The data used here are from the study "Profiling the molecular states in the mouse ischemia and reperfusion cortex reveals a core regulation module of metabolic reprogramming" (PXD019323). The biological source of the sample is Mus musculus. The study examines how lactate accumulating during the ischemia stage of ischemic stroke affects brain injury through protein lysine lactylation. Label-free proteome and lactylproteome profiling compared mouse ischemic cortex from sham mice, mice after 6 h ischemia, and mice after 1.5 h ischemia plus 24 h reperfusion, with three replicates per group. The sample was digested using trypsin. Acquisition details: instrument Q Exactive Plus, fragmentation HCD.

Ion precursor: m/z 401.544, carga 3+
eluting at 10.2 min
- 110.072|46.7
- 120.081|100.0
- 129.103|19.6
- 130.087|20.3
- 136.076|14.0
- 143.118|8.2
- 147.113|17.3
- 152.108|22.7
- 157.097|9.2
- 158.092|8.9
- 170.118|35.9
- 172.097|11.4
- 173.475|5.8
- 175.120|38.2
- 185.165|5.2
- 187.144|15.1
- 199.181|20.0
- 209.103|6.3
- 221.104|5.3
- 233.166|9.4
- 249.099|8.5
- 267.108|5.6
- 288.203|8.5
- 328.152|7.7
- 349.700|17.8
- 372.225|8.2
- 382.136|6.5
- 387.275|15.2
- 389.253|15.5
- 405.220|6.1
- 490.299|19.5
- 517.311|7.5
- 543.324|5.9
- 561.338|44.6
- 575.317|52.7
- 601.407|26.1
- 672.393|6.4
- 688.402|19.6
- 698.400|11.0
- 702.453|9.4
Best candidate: FIDEHATK[+86.0368]R (confidence 0.90)
Modifications: hydroxyisobutyrylation on K8
Molecular formula: C53H83N15O17
Theoretical neutral mass: 1201.6091 Da
Bond coverage: 5 of 8
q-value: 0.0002
Source protein: Protein disulfide-isomerase A4 (Pdia4, P08003)
Organism: Mus musculus
Measured neutral mass: 1201.610 Da
Stretches of unproven order: F1-E4
Identified fragments: 120.081: imm. F, 110.072: imm. H, 561.338: y4, 175.120: y1, 490.299: y3, 349.700: y5^2, 389.253: y2, 698.400: y5, 233.166: a2, 158.092: y1-NH3, 249.099: internal-EH-H2O, 372.225: y2-NH3, 382.136: internal-DEH, 209.103: internal-HA, 405.220: y6-H2O^2, 543.324: y4-H2O, 267.108: internal-EH